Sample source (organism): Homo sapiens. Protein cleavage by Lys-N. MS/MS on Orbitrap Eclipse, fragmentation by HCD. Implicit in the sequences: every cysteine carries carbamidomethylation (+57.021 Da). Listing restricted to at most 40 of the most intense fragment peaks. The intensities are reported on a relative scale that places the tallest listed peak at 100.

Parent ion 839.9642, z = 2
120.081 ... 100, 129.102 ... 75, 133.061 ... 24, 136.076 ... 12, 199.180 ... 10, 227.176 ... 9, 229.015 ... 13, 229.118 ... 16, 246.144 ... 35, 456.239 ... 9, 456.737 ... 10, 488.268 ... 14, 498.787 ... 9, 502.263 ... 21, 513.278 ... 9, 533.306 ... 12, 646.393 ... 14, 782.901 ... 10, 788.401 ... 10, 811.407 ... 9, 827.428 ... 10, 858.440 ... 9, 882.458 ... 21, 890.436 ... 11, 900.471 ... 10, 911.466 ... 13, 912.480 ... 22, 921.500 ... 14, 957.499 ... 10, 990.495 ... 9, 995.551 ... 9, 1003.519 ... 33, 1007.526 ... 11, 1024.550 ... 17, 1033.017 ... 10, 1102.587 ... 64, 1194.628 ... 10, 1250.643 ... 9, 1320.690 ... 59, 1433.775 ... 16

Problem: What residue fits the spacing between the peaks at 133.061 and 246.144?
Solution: Gap: 113.083 | Match: leucine or isoleucine (L/I) | Residue mass: 113.084

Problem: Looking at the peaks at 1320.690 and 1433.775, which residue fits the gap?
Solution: That is a gap of 113.085, so it matches leucine or isoleucine (L/I) (residue mass 113.084).

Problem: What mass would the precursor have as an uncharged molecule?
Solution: 1677.914 Da. Working: subtract the proton mass 1.00728 from the m/z, then multiply by 2.

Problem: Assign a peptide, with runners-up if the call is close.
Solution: KYQILNNEVFAILN - 99%

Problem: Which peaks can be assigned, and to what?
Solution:
m/z 120.081: Imm-F
m/z 133.061: y1
m/z 136.076: Imm-Y
m/z 199.180: internal IL-CO
m/z 227.176: internal IL
m/z 229.118: y2-NH3
m/z 246.144: y2
m/z 502.263: b8++
m/z 533.306: b4
m/z 646.393: b5
m/z 1003.519: b8
m/z 1102.587: b9
m/z 1320.690: b11
m/z 1433.775: b12